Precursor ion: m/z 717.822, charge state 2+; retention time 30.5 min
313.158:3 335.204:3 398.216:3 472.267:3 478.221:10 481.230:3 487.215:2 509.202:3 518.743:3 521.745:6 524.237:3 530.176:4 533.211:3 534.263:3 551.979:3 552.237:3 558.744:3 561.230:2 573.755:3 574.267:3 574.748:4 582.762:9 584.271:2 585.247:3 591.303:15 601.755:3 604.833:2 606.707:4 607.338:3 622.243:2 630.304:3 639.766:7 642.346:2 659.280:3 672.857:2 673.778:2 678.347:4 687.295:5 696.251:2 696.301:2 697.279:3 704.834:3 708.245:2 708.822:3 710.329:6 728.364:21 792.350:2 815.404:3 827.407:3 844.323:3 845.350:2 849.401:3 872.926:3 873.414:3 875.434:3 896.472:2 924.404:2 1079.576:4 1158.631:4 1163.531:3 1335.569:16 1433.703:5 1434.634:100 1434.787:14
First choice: VGDQC(+57.02)FHLSTDR (prob. 99%)
Mods: carbamidomethylation on C5 | Cleavages seen: 7 of 11 | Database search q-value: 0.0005 | Measured neutral mass: 1433.629 Da
Assignments:
  398.216 FHL internal
  478.221 y4
  573.755 y9-NH3(2+)
  591.303 y5
  622.243 b11-NH3(2+)
  639.766 y10(2+)
  659.280 y11-H2O(2+)
  708.822 precursor-H2O(2+)
  728.364 y6
  844.323 b7
  875.434 y7
  1163.531 y9
  1335.569 y11
  1434.634 precursor

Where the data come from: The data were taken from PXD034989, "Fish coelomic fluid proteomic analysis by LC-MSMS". Protease for the digest: trypsin. Recorded on timsTOF Pro.